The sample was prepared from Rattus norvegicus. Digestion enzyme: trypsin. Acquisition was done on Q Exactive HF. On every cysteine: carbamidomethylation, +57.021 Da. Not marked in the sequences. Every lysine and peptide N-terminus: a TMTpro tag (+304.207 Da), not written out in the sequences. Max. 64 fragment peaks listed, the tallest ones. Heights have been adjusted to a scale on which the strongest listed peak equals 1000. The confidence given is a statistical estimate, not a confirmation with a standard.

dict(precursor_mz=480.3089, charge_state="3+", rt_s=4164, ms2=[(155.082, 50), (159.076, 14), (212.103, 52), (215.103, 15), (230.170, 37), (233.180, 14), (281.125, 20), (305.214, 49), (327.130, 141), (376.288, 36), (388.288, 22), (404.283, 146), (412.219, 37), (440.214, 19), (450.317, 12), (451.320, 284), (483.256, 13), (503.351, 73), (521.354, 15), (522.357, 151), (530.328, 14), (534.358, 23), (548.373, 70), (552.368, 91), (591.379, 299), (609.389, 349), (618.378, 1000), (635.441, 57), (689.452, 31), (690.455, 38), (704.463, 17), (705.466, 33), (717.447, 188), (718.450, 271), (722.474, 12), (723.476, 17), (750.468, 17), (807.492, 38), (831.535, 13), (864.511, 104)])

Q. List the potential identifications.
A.
- VVDVIGTK	99%

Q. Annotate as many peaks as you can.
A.
618.38 → b3
609.39 → y3
591.38 → y3-H2O
451.32 → y1
717.45 → b4
404.28 → b1
552.37 → y2
503.35 → b2
305.21 → cleaved tag
376.29 → a1
689.45 → a4
534.36 → y2-H2O
704.46 → y4-H2O
215.10 → internal VD
159.08 → internal GT
722.47 → y4

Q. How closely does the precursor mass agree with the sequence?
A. The m/z calculates to 480.3090, so the error is -0.2 ppm.

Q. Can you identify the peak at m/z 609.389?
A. The signal at m/z 609.389 corresponds to y3, namely the last 3 residues (GTK), charge 1+.